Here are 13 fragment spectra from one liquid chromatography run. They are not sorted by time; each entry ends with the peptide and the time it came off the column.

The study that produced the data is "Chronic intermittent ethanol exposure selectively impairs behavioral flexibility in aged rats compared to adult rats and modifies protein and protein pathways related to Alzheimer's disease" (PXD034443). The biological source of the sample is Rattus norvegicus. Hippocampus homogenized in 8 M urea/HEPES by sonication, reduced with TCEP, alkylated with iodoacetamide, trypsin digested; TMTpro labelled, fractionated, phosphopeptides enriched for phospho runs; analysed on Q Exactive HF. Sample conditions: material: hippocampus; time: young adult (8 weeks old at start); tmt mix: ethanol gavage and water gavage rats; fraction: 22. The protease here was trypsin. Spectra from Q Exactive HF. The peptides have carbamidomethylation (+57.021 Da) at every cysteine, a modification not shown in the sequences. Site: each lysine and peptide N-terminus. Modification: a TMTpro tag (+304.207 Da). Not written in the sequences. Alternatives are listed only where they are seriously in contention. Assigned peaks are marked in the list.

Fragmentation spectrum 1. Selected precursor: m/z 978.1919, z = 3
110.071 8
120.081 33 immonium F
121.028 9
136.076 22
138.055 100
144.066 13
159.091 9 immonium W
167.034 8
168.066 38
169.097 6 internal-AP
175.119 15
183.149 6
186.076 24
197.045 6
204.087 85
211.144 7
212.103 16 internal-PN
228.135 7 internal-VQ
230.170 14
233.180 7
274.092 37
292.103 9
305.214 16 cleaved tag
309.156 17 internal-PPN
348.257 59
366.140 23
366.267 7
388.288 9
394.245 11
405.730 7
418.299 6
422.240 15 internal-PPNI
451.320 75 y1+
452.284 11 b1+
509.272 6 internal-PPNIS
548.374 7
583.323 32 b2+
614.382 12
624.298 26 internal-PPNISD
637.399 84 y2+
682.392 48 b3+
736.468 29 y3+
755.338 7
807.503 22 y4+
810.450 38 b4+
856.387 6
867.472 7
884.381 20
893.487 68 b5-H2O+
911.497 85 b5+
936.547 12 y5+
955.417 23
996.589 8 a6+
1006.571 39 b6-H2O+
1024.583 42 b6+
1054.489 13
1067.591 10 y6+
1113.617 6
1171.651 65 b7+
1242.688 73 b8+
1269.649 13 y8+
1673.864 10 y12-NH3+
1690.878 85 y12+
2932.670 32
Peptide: FMVQTIFAPPNISDMEAVWK - high
Retention time: 105.2 min

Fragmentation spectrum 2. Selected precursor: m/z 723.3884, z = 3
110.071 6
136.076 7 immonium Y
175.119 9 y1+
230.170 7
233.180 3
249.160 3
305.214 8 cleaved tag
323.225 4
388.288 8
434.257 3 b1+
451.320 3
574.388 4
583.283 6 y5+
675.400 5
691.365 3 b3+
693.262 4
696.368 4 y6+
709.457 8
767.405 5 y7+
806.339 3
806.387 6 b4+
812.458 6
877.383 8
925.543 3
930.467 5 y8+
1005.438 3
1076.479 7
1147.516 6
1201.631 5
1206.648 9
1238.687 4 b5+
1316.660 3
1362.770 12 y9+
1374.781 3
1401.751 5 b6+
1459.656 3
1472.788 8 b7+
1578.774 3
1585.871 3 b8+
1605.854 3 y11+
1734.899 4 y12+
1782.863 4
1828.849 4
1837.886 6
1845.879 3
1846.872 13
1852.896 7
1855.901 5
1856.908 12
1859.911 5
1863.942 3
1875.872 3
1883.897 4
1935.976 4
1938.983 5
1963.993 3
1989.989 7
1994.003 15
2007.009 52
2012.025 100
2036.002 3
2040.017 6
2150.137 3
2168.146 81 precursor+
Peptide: EEQDKYAIGSYTR - high
Retention time: 44.2 min

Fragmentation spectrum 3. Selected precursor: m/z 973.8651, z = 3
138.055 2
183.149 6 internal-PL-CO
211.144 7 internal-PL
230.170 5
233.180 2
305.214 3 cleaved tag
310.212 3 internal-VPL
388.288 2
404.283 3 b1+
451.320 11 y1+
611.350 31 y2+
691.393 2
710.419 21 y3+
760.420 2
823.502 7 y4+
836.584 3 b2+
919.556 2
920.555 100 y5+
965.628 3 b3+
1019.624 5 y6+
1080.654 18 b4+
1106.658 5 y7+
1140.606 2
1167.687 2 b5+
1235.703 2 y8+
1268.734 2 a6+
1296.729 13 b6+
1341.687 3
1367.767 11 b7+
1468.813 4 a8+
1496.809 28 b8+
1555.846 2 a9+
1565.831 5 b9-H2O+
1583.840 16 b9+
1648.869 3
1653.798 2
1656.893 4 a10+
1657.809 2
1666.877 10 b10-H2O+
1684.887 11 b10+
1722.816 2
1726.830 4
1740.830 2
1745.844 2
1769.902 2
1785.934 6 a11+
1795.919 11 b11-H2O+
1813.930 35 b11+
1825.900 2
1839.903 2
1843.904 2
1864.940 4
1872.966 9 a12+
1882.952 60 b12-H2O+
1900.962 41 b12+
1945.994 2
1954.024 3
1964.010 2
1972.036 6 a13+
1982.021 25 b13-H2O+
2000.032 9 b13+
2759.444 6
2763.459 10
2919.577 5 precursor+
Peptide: VKEDSEAESTESVPLVCK - high
Retention time: 58.7 min

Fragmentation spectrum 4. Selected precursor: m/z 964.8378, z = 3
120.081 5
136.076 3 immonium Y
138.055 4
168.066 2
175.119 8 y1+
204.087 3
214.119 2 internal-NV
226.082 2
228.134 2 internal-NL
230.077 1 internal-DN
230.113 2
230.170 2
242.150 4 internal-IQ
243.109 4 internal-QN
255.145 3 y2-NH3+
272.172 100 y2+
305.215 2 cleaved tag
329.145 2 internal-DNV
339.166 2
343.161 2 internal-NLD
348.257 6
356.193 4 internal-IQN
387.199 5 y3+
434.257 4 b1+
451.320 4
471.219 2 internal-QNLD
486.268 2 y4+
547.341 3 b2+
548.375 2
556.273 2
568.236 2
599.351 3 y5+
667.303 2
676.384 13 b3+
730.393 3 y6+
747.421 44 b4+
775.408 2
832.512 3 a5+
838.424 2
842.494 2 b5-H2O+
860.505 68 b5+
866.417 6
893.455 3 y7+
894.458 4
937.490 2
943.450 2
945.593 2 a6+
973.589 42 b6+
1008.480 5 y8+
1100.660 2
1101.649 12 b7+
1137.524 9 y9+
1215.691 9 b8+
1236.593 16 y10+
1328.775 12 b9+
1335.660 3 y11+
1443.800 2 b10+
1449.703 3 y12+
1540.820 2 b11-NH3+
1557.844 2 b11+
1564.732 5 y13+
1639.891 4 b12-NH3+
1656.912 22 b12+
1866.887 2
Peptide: ELEALIQNLDNVVEDYMLVDPR - high
Retention time: 107.8 min

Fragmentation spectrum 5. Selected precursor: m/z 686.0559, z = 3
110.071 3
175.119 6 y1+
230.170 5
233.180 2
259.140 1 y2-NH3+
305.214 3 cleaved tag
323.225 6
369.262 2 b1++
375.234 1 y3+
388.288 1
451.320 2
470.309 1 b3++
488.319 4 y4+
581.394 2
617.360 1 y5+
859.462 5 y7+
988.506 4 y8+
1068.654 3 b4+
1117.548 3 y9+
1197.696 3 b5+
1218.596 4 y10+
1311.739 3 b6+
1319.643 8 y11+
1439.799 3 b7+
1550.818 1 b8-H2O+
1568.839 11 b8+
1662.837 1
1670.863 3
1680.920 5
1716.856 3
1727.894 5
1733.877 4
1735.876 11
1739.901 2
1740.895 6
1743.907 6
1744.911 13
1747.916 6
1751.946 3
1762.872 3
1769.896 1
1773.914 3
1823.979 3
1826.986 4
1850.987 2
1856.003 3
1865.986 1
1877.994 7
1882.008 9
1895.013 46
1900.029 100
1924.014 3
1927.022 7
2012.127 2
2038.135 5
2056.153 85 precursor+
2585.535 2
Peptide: KTTEENQELVTR - high
Retention time: 32.9 min

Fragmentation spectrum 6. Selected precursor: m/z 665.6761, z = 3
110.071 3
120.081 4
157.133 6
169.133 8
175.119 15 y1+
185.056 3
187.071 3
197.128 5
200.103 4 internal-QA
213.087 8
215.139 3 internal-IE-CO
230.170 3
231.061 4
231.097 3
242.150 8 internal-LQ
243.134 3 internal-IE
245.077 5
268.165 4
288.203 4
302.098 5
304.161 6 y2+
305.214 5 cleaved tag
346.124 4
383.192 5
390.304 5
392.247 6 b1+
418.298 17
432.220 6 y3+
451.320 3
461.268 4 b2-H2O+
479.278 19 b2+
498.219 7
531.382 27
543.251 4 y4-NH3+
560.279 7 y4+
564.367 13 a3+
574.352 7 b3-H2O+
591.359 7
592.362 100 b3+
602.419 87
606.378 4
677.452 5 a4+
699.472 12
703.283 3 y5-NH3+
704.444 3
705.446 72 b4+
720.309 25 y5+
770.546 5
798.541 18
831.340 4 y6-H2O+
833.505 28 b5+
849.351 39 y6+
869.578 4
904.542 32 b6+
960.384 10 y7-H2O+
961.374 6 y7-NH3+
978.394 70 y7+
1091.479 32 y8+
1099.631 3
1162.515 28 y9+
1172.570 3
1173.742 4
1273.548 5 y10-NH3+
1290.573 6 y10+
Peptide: SSLLQAIEECQQER - high
Retention time: 74.4 min

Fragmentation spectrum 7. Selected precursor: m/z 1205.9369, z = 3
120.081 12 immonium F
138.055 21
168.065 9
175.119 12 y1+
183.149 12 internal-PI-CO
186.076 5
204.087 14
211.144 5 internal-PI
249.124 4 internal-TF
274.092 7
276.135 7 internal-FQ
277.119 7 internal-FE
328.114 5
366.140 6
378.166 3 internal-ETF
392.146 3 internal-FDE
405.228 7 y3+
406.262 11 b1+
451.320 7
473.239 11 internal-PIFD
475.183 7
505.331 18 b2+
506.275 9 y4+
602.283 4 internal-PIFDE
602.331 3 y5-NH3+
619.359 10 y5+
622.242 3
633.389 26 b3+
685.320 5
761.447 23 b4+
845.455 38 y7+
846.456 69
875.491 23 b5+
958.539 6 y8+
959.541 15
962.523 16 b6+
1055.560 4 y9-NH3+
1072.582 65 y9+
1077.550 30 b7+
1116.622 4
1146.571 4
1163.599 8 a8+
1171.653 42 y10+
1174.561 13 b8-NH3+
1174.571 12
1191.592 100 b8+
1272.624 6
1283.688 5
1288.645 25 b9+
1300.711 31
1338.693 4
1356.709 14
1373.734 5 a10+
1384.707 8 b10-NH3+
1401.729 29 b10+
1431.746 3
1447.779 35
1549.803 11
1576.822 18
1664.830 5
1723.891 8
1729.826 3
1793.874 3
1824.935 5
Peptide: TVQQNSDNPIFDETFEFQVNLPELTMVR - high
Retention time: 104.4 min

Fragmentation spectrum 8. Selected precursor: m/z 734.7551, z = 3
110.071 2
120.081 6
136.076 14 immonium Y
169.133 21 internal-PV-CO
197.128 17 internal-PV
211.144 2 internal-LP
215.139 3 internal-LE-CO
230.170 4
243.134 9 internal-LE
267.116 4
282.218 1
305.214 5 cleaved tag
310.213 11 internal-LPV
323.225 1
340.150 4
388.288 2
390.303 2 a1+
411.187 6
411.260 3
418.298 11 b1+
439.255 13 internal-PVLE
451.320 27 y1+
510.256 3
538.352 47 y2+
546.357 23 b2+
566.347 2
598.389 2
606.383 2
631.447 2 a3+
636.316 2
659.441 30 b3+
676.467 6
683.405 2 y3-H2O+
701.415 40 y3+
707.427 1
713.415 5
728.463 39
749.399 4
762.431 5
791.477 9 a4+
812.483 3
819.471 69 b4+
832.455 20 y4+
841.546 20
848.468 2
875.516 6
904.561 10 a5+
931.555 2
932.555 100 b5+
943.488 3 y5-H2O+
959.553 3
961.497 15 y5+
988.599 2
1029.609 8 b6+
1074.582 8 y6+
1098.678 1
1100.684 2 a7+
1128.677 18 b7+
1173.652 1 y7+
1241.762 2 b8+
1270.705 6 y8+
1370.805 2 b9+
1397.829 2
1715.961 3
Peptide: LQLCLPVLEMYSK - high
Retention time: 99.5 min

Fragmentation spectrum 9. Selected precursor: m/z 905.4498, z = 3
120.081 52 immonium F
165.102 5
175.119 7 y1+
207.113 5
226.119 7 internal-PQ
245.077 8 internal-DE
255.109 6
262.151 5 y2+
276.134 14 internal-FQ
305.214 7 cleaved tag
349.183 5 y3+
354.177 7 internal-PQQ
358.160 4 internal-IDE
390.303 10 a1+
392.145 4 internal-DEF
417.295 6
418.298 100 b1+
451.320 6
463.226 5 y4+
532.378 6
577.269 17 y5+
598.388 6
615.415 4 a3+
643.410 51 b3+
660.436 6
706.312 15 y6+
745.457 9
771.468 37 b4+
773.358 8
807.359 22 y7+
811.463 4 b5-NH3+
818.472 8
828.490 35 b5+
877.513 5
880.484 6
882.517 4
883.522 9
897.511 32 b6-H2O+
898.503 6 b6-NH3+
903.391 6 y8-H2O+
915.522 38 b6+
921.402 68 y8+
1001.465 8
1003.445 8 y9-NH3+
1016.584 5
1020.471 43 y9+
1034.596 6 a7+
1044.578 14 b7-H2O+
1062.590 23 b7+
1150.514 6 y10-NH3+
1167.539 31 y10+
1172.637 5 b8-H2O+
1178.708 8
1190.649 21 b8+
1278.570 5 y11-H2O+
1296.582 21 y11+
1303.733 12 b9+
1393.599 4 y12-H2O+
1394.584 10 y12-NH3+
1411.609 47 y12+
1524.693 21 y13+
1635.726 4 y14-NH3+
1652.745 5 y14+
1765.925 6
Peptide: LPQQGSFQIDEFVNTENNSSR - high
Retention time: 80.9 min

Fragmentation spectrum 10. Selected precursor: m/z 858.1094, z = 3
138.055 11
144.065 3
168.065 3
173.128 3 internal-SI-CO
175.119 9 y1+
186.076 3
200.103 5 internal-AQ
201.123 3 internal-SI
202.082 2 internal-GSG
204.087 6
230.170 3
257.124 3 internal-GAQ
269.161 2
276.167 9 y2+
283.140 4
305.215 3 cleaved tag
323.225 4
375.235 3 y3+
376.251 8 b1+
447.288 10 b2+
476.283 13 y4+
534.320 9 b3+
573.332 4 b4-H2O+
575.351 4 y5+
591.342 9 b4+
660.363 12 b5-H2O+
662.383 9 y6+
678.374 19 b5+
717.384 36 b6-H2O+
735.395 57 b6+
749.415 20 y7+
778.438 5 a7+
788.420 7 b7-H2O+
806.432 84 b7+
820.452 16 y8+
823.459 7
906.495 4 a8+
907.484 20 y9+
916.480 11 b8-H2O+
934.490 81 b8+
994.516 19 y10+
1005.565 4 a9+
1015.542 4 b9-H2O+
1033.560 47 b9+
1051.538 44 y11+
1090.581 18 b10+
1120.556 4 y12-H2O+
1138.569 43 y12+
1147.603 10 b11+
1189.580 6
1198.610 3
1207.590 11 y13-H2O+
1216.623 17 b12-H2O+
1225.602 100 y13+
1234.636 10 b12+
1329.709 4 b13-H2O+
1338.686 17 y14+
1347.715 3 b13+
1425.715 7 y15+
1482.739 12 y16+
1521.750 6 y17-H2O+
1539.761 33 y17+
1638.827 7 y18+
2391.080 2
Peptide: AASGSGAQVGGSISSGSSASSVTVTR - high
Retention time: 43.4 min

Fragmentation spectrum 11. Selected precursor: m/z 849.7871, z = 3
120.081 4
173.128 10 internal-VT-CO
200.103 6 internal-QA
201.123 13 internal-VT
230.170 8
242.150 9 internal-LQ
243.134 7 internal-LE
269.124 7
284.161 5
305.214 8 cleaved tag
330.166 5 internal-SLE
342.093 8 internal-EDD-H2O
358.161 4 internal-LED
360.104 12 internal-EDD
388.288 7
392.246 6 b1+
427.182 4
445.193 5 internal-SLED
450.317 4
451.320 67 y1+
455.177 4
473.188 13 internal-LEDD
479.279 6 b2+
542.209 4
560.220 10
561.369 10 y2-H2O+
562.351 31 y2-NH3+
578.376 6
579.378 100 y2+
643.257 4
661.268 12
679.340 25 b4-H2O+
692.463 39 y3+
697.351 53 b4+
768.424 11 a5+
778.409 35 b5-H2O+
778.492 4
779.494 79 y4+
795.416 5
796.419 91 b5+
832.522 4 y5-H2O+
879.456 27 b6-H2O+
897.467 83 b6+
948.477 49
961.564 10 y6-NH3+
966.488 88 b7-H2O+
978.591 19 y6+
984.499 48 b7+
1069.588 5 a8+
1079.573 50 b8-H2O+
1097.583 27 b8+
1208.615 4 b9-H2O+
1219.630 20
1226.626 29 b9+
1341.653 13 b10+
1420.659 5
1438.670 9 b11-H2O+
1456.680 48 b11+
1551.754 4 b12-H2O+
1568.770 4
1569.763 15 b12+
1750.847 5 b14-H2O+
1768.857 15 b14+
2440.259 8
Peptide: SSMSVTSLEDDLQASIQK - high
Retention time: 88.7 min

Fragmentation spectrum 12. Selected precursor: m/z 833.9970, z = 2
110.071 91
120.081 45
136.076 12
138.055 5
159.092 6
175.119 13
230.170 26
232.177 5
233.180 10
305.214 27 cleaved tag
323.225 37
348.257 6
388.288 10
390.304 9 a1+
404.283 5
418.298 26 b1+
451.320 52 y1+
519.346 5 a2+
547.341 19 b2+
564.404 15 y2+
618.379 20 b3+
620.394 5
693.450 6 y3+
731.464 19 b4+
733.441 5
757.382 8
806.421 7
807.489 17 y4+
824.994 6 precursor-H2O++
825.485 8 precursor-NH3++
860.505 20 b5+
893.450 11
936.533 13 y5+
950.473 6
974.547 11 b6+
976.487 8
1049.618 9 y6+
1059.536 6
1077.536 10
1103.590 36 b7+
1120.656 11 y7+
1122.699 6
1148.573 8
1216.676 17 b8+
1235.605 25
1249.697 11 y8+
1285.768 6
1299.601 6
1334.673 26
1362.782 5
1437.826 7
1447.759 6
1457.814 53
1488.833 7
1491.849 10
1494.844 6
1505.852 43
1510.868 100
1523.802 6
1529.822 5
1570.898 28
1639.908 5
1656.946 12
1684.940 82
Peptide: LEALENEIK - high
Retention time: 77.3 min

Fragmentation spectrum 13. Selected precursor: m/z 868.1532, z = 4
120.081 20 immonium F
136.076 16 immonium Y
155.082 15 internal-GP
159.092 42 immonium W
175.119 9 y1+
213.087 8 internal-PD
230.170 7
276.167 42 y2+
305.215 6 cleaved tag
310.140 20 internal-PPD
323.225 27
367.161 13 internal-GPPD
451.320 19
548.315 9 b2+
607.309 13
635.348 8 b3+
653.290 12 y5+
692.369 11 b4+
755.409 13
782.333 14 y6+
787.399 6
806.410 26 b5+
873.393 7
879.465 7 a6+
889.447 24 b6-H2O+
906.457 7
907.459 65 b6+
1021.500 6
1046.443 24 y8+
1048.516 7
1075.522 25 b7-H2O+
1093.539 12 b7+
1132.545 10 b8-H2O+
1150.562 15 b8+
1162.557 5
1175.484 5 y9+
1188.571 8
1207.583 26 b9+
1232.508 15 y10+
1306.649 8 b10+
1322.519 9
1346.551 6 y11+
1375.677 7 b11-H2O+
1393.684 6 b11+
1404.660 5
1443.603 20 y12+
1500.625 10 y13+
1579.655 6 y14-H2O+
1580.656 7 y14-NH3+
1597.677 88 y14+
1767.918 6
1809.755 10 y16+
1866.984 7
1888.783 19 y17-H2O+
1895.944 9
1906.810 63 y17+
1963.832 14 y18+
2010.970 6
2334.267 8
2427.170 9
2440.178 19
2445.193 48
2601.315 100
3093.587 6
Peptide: GWSGNTWGGVSIGPPDPGPNGETYEDFDTR - high
Retention time: 87.5 min